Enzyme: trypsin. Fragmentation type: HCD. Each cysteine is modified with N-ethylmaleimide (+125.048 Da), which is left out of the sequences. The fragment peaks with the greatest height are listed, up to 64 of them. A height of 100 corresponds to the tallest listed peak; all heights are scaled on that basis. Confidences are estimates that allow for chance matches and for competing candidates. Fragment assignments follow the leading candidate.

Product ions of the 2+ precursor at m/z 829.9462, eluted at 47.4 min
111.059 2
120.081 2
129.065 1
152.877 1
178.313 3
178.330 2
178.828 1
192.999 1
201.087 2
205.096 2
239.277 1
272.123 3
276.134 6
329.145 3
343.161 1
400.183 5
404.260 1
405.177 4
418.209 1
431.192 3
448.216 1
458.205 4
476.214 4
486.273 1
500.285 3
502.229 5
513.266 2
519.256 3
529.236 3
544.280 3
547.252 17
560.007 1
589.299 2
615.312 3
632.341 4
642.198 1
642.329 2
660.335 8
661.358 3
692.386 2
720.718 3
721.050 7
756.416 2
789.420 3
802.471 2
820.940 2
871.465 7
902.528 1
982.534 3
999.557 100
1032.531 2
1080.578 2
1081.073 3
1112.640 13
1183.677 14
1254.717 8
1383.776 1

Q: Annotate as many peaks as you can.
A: 404.26 [y3], 661.36 [y5], 789.42 [y6], 999.56 [y8], 500.29 [y8^2], 1112.64 [y9], 1183.68 [y10], 1254.72 [y11], 692.39 [y12^2], 756.42 [y14^2], 205.10 [b2], 276.13 [b3], 405.18 [b4], 476.21 [b5], 547.25 [b6], 660.34 [b7], 982.53 [y8-NH3], 458.21 [b5-H2O], 529.24 [b6-H2O], 642.33 [b7-H2O], 448.22 [a5], 519.26 [a6], 632.34 [a7], 820.94 [parent-H2O^2], 129.07 [int GA], 201.09 [int AE], 272.12 [int AEA], 329.15 [int GAEA], 343.16 [int AEAA], 120.08 [imm(F)]

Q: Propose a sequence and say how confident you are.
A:
1) FGAEAAIPLQQETRK (0.99)